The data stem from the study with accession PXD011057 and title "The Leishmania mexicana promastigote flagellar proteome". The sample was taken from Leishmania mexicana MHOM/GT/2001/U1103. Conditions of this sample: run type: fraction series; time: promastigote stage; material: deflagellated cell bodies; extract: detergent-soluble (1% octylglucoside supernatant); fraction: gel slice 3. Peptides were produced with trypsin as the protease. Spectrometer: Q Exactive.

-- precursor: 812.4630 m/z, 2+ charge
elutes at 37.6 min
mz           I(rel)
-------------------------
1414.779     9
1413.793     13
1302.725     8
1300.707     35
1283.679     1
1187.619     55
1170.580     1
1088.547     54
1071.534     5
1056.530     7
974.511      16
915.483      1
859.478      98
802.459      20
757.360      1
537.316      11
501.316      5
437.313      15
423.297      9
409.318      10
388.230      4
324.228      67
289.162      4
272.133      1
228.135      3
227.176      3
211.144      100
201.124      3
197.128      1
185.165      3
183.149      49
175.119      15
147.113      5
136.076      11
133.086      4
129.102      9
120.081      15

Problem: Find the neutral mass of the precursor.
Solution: Subtract 1.00728 from the m/z and multiply the result by 2: 1622.911 Da.

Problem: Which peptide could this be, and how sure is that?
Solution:
  IPIIVNDGPGFLVNR (99%)

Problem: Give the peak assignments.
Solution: 211.144 b2, 859.478 y8, 324.228 b3, 1187.619 y11, 1088.547 y10, 183.149 a2, 1300.707 y12, 802.459 y7, 974.511 y9, 175.119 y1, 120.081 imm F, 437.313 b4, 1413.793 y13, 409.318 a4, 423.297 PIIV internal, 1071.534 y10-NH3, 501.316 y4, 289.162 y2, 388.230 y3, 227.176 II internal, 1283.679 y12-NH3, 272.133 y2-NH3

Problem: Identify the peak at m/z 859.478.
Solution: That peak, m/z 859.478, is y8: the last 8 residues (GPGFLVNR), charge 1+.

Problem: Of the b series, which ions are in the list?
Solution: b2, b3 and b4.

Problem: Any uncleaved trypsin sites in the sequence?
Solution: It has none.